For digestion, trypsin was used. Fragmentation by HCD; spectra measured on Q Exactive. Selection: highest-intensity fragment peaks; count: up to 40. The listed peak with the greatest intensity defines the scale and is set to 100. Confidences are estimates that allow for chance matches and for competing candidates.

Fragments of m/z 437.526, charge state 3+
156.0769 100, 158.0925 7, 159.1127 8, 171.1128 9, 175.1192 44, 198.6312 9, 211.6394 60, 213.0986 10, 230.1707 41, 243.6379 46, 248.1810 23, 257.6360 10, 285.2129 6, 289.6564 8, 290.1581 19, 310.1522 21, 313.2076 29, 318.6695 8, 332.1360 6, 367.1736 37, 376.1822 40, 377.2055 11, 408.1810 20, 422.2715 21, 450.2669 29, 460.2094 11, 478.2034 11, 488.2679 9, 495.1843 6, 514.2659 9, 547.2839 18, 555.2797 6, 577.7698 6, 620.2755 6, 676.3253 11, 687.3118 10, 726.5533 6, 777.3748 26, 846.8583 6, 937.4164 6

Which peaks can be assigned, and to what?
  156.0769 y1 +H
  213.0986 y2 +G
  310.1522 y3 +P
  367.1736 y4 +G
  377.2055 b1 +[TMT6plex]-M[Oxidation]
  514.2659 b2 +H
  257.6360 b2(2+)
  408.1810 b5(2+) +EGD
  478.2034 y5-18
  450.2669 b2-64
  937.4164 b7-64
  230.1707 whole tag

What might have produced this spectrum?
[TMT6plex]-M[Oxidation]HEGDEGPGH - 99%

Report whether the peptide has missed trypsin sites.
No.

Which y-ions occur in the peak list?
y1, y2, y3 and y4.